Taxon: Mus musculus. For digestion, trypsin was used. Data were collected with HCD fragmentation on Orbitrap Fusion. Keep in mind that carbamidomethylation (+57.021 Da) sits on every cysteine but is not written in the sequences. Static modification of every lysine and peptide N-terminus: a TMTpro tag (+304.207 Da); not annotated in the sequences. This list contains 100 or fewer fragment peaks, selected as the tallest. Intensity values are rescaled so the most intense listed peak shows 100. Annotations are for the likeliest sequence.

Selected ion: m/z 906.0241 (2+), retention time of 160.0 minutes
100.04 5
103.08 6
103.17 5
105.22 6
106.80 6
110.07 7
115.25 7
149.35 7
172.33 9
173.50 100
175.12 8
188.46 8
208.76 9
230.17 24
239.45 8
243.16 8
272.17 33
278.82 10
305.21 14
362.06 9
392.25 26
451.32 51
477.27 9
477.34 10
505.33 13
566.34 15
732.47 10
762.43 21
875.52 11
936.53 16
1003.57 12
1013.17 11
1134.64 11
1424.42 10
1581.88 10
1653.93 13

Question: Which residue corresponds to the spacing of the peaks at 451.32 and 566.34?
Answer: The difference is 115.02, which corresponds to aspartate (D), residue mass 115.03.

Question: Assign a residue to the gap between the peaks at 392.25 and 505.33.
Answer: The match is leucine or isoleucine (L/I): gap 113.08, residue mass 113.08.

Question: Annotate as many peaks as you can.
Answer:
* 451.32 = y1
* 566.34 = y2
* 936.53 = y5
* 392.25 = b1
* 505.33 = b2
* 762.43 = b4
* 875.52 = b5
* 1003.57 = b6
* 477.34 = a2
* 305.21 = tag ion

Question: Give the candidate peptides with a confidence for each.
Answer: SIQEIQELDK (99%)

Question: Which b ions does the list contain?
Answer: b1, b2, b4, b5 and b6.

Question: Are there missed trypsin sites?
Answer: There are none.

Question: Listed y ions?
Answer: y1, y2 and y5.

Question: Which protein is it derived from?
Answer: Rho GDP-dissociation inhibitor 1 (Arhgdia, Q99PT1), residues 34 to 43.